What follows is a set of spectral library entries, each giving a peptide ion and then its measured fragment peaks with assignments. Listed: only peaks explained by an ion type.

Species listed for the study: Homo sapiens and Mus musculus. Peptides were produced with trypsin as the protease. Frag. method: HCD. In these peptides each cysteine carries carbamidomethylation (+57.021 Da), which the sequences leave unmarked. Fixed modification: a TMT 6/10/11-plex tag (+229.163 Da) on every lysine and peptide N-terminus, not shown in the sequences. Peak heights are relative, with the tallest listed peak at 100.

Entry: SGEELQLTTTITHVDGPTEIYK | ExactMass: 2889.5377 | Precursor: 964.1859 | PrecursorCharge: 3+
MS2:
110.07: 39% imm H
230.17: 100% cleaved tag
376.27: 38% y1+
503.27: 12% b3+
539.34: 45% y2+
632.31: 50% b4+
652.42: 21% y3+
745.39: 31% b5+
873.45: 74% b6+
979.56: 16% y6+
986.53: 30% b7+
1036.58: 46% y7+
1087.58: 21% b8+
1151.61: 32% y8+
1250.67: 15% y9+
1271.66: 13% b10-H2O+
1486.79: 11% b12-NH3+
Confidence: firm

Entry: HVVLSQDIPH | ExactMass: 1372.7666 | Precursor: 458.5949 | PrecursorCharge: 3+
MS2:
110.07: 10% imm H
156.08: 32% y1+
184.12: 5% b1++
201.12: 4% internal LS
216.10: 7% internal SQ
230.17: 44% cleaved tag
233.65: 7% b2++
235.12: 45% y2-H2O+
244.09: 5% internal QD
253.13: 75% y2+
283.19: 5% b3++
331.12: 14% internal SQD
339.23: 13% a1+
367.23: 100% b1+
438.30: 8% a2+
444.21: 6% internal LSQD
466.30: 73% b2+
565.36: 33% b3+
592.27: 4% y5-NH3+
678.44: 5% b4+
696.33: 3% y6+
Confidence: firm

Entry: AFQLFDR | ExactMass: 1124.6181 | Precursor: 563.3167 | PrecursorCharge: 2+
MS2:
112.09: 4% imm R-NH3
120.08: 21% imm F
158.09: 10% y1-NH3+
175.12: 100% y1+
230.17: 35% cleaved tag
263.10: 5% internal FD
273.12: 16% y2-NH3+
273.21: 12% a1+
276.13: 9% internal FQ
290.15: 5% y2+
301.21: 25% b1+
389.22: 4% internal FQL
420.19: 10% y3-NH3+
420.28: 6% a2+
437.21: 5% y3+
448.28: 23% b2+
548.34: 8% a3+
550.30: 6% y4+
554.81: 4% prec-NH3++
576.33: 63% b3+
661.42: 8% a4+
672.39: 4% b4-NH3+
678.35: 5% y5+
689.42: 38% b4+
825.42: 16% y6+
836.48: 9% b5+
951.51: 31% b6+
Confidence: firm

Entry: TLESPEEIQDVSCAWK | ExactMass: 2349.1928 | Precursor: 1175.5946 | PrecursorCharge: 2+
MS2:
227.10: 10% internal PE
230.17: 100% cleaved tag
303.22: 18% a1+
331.22: 25% b1+
376.28: 41% y1+
444.30: 14% b2+
545.35: 16% a3+
562.35: 18% y2+
573.34: 64% b3+
633.40: 13% y3+
660.38: 38% b4+
793.42: 12% y4+
880.44: 27% y5+
886.46: 12% b6+
979.52: 21% y6+
1015.52: 23% b7+
1094.55: 15% y7+
1128.61: 14% b8+
1371.68: 26% b10+
1690.83: 18% y12+
Confidence: good

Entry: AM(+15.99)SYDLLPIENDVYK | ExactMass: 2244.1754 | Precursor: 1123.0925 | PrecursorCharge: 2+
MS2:
230.17: 100% cleaved tag
273.21: 27% a1+
301.21: 18% b1+
340.19: 9% internal PIE
376.27: 55% y1+
384.24: 10% b2-CH4SO+
539.34: 36% y2+
569.25: 16% internal PIEND
638.40: 16% y3+
749.37: 71% b5-CH4SO+
813.36: 15% b5+
862.45: 33% b6-CH4SO+
867.47: 18% y5+
926.45: 17% b6+
975.53: 37% b7-CH4SO+
1091.09: 22% prec-CH4SO++
1206.65: 55% y8+
Confidence: firm

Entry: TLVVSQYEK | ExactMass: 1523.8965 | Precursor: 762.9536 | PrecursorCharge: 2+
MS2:
230.17: 100% cleaved tag
303.22: 13% a1+
331.22: 25% b1+
376.28: 21% y1+
416.31: 4% a2+
444.30: 16% b2+
505.32: 4% y2+
543.37: 14% b3+
642.44: 6% b4+
668.39: 4% y3+
729.48: 4% b5+
883.47: 4% y5+
Confidence: firm